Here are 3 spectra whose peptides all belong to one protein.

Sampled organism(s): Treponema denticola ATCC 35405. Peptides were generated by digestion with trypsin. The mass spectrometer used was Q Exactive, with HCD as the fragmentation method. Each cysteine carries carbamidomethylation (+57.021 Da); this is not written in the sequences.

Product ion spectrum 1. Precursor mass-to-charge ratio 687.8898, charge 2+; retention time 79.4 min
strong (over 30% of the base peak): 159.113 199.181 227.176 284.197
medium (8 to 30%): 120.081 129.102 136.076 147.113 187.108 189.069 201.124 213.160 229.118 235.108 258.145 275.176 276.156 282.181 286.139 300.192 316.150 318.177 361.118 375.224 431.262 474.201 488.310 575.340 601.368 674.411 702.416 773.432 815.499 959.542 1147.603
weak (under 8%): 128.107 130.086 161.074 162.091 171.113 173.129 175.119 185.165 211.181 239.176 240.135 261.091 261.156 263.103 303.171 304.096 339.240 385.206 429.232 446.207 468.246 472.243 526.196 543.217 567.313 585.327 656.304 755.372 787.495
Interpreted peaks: y1 at 147.113, y3 at 261.156, y4 at 318.177, y5 at 431.262, y7 at 601.368, y8 at 702.416, y9 at 815.499, b2 at 187.108, b3 at 316.150, y1-H2O at 129.102, y1-NH3 at 130.086, a2 at 159.113
Proposed peptides:
- SVEMILTGILGGGK: 99%
Looks chimeric with: ILGMGDIVSLVEK/2 at m/z 687.39, with b2 at 227.176, y2 at 276.156, b3 at 284.197, y3 at 375.224, y4 at 488.310, y5 at 575.340, y6 at 674.411, y7 at 787.495, y9 at 959.542, y11 at 1147.603

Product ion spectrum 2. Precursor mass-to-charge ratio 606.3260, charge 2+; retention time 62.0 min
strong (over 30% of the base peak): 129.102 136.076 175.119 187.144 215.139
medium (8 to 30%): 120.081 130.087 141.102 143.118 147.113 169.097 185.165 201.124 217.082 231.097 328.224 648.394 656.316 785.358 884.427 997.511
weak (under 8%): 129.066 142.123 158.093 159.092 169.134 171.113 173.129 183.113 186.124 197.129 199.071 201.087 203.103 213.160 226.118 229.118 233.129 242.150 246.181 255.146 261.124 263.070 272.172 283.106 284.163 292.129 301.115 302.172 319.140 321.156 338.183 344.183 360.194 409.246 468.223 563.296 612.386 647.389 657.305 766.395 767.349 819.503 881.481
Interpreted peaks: y1 at 175.119, y2 at 338.183, y5 at 656.316, y6 at 785.358, y7 at 884.427, y8 at 997.511, b2 at 215.139, b3 at 328.224, y1-NH3 at 158.093, y2-NH3 at 321.156, y3-NH3 at 468.223, y6-H2O at 767.349, b2-H2O at 197.129, a2 at 187.144, internal LV-CO at 185.165, internal VE-CO at 201.124, internal LV at 213.160, internal VE at 229.118, internal EGN-H2O at 283.106, internal EGN at 301.115, internal GNF at 319.140, immonium F at 120.081, immonium Y at 136.076
Proposed peptides:
- TILVEGNFYR: 99%

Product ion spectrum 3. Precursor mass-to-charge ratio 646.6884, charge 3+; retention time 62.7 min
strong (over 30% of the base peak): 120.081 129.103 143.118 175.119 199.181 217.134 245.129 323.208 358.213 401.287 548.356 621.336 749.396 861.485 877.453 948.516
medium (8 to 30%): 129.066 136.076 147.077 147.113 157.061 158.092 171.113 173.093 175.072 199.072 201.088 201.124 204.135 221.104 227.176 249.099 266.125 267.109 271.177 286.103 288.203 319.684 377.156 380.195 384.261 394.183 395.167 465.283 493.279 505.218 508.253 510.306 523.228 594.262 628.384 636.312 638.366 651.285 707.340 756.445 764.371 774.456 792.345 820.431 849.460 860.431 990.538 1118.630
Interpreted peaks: y1 at 175.119, y2 at 288.203, y3 at 401.287, y4 at 548.356, y5++ at 323.208, y6 at 774.456, y7 at 861.485, y8 at 948.516, y10 at 1118.630, b2 at 227.176, b4 at 493.279, b5 at 621.336, b6 at 749.396, b7 at 820.431, b8 at 877.453, b9 at 990.538, y1-NH3 at 158.092, y2-NH3 at 271.177, y3-NH3 at 384.261, y5-NH3 at 628.384, y6-H2O at 756.445, b8-NH3 at 860.431, a2 at 199.181, a4 at 465.283, a8 at 849.460, internal AG at 129.066, internal GI-CO at 143.118, internal SS-CO at 147.077, internal SS-H2O at 157.061, internal GI at 171.113, internal SS at 175.072, internal IS at 201.124, internal PF-CO at 217.134, internal PF at 245.129, internal EH-H2O at 249.099, internal HQ at 266.125, internal EH at 267.109, internal PFL at 358.213, internal EHQ-H2O at 377.156, internal IEH at 380.195, internal HQQ at 394.183, internal EHQ at 395.167, internal IEHQ at 508.253, internal EHQQ at 523.228, immonium F at 120.081
Proposed peptides:
- IIEHQQAGISSEPFLIR: 99%

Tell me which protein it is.
Uncharacterized protein (TDE_2784, Q73IZ3).

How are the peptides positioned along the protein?
IIEHQQAGISSEPFLIR (50-66), TILVEGNFYR (418-427), SVEMILTGILGGGK (506-519).

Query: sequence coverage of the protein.
41/569 residues (7%).